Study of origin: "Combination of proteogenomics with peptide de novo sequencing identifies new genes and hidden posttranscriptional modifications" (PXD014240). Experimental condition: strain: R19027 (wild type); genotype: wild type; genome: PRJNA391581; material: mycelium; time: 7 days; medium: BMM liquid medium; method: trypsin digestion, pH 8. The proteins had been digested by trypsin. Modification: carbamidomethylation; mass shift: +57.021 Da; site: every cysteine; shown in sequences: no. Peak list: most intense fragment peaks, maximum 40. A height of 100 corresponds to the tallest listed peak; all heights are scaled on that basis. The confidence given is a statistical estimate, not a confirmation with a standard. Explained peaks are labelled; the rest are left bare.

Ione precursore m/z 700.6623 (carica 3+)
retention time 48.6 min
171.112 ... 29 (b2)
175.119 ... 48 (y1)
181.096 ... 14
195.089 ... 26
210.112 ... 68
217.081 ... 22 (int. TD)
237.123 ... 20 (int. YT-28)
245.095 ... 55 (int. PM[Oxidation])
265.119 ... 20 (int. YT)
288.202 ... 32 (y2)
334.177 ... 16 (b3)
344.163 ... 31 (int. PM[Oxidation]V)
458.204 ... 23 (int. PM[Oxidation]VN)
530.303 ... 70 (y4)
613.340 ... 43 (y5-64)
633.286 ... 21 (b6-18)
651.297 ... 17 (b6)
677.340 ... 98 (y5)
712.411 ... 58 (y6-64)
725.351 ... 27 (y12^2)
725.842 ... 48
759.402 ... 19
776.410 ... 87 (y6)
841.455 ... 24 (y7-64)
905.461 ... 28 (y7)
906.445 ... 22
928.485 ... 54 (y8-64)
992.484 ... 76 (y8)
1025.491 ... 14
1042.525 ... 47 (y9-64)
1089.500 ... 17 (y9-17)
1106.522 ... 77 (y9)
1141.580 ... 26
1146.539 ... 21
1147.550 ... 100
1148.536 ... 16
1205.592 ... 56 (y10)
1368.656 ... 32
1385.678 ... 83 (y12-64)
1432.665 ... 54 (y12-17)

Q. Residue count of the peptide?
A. A total of 18 residues.

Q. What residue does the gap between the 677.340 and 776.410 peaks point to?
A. Measured gap 99.070 versus residue mass 99.068: a match to valine (V).

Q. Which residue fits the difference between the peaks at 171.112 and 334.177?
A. Difference 163.065, in line with tyrosine (Y) (residue mass 163.063).

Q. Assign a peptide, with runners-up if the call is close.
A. GLYTDTPM[Oxidation]VNSEVM[Oxidation]NQIR (0.99)

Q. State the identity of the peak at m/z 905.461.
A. That peak, m/z 905.461, is y7: the last 7 residues (EVMNQIR), charge 1+.

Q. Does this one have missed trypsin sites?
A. None were missed.